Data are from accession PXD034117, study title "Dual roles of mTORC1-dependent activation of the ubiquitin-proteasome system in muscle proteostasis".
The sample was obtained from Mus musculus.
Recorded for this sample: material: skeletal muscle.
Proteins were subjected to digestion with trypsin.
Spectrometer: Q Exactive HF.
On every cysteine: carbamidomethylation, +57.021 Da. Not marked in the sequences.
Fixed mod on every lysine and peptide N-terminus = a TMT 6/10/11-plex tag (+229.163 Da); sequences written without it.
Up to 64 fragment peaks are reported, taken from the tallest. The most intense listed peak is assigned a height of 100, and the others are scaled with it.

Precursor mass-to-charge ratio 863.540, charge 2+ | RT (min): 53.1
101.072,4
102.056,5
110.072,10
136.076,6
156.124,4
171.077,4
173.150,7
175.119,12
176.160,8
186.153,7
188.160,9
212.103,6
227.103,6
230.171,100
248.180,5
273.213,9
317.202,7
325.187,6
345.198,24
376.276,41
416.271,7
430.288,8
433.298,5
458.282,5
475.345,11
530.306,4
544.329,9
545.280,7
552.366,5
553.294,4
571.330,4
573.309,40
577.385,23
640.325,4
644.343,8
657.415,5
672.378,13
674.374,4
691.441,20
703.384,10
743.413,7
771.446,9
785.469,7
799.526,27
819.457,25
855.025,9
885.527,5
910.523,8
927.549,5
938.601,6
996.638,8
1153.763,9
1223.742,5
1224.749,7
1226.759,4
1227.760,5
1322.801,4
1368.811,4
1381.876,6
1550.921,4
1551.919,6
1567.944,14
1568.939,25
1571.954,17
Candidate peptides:
1. DIDVVRPNIVK 0.99
Modifications: only the fixed ones
Elemental formula: C72[13C]8H138N18[15N]2O21
Calculated monoisotopic mass: 1725.0554 Da
Backbone bonds with an ion: 8 of 10
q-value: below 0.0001
Protein's organism: Mus musculus
Measured neutral mass: 1725.065 Da
Order not shown by the fragments: P7-I9
Marked peaks: 230.17 whole tag, 317.20 a1+, 325.19 internal PNI, 345.20 b1+, 376.28 y1+, 430.29 a2+, 458.28 b2+, 475.35 y2+, 573.31 b3+, 577.39 y8++, 672.38 b4+, 691.44 y10++, 771.45 b5+, 799.53 y5+, 855.03 parent-NH3++, 910.52 b6-NH3+, 927.55 b6+, 938.60 y6-NH3+, 1153.76 y8+, 1381.88 y10+